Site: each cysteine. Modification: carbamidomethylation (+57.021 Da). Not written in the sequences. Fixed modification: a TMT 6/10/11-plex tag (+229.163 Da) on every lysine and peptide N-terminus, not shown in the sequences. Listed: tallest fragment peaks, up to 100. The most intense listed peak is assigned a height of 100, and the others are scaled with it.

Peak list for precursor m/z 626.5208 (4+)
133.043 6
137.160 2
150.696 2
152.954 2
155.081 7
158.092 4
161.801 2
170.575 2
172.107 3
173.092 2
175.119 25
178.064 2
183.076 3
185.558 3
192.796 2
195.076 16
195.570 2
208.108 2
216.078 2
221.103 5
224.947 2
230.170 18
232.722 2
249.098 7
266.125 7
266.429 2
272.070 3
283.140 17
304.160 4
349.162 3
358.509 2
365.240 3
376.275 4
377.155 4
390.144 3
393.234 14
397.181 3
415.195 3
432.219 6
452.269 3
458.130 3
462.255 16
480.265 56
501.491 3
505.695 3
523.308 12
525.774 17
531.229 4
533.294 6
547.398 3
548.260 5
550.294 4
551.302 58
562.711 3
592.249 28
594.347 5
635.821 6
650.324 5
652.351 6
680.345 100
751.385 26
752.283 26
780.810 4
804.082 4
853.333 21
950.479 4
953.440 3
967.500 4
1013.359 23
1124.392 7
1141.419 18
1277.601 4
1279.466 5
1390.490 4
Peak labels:
133.043 → immonium C(cam)
158.092 → y1-NH3
175.119 → y1
230.170 → cleaved tag
266.125 → internal-QH
304.160 → y2
365.240 → a1
390.144 → internal-QCT
393.234 → b1
415.195 → y3-NH3
432.219 → y3
452.269 → a2
462.255 → b2-H2O
480.265 → b2
523.308 → a3
533.294 → b3-H2O
551.302 → b3
592.249 → y4
652.351 → a4
680.345 → b4
751.385 → b5
752.283 → y5
853.333 → y6
950.479 → b7
1013.359 → y7
1124.392 → y8-NH3
1141.419 → y8
Sequences that fit:
1. YSAEAQAM[Oxidation]QHQCTCCQER (confidence 90%)
Modifications: oxidation on M8 | Elemental formula: C95[13C]4H156N31[15N]O36S4 | Monoisotopic mass: 2502.0347 Da | Precursor mass error: +7.7 ppm | Taxon: Homo sapiens | Order not fixed by the main ion series: Q6-A7, M8-H10

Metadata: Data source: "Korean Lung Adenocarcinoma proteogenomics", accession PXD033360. Biological source: Homo sapiens. Conditions of this sample: material: lung tissue; clinical group: never-smoker lung adenocarcinoma without EGFR or ALK alteration; extract: tryptic peptides, high-pH reversed-phase fraction, global proteome; fraction: 18. The peptides result from digestion with trypsin. Peptides were fragmented with HCD and the spectra were recorded on Q Exactive.